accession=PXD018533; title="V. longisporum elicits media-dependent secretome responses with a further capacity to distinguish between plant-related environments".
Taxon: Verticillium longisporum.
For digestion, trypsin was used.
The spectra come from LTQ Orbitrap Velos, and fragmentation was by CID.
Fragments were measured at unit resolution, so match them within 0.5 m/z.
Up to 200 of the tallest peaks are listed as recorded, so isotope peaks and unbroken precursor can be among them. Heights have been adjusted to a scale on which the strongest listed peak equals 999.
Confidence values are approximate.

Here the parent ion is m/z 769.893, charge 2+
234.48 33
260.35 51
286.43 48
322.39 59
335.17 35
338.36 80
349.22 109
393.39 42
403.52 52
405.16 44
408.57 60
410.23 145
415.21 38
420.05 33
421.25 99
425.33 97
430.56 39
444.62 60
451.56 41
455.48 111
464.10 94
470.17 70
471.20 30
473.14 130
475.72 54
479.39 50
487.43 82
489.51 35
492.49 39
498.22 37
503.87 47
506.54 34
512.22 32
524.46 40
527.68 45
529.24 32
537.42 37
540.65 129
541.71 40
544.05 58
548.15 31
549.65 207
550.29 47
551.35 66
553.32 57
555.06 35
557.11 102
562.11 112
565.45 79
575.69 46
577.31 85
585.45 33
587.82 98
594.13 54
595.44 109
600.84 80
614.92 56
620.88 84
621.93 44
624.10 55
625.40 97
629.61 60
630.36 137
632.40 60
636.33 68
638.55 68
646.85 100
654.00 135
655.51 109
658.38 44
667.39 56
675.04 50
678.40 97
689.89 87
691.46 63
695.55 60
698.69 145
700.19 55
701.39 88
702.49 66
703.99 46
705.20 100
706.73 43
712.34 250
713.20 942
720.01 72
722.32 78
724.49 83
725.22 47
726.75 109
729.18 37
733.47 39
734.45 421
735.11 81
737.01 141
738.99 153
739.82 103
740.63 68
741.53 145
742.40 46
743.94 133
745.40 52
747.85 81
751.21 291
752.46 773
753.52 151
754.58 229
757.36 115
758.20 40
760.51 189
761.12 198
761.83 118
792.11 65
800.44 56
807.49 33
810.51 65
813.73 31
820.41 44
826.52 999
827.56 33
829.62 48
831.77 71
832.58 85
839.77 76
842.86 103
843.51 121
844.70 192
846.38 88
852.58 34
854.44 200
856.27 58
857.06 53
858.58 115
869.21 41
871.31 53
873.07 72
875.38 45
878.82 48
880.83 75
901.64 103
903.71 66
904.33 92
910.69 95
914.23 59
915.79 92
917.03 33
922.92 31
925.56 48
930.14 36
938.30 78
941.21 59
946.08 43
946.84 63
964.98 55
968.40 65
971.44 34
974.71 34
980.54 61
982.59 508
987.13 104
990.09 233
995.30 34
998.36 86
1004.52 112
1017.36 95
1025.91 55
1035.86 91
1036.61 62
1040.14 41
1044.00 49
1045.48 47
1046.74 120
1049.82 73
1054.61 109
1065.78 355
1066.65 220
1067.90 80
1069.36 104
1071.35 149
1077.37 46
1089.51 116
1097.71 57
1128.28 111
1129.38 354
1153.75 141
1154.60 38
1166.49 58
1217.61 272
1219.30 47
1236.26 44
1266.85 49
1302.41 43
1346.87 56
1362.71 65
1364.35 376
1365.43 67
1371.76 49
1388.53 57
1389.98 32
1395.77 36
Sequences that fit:
#1 (-17.03)-QGVAAFGVGGYQVFR: confident, 99%
PTMs: cyclisation to pyroglutamate on the N-terminus; Molecular formula: C72H103N19O19; Intensity explained: 26%; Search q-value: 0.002; Neutral mass: 1537.771 Da
Fragment ions: 410.23 b5 | 421.25 y3 | 529.24 a6 | 557.11 b6 | 712.34 y5 | 713.20 b8 | 752.46 b9-H2O or y6-NH3 | 761.12 p-H2O^2 | 826.52 y7 | 925.56 y8 | 982.59 y9 | 1129.38 y10 | 1217.61 b13 | 1364.35 b14 | 1365.43 b14 isotope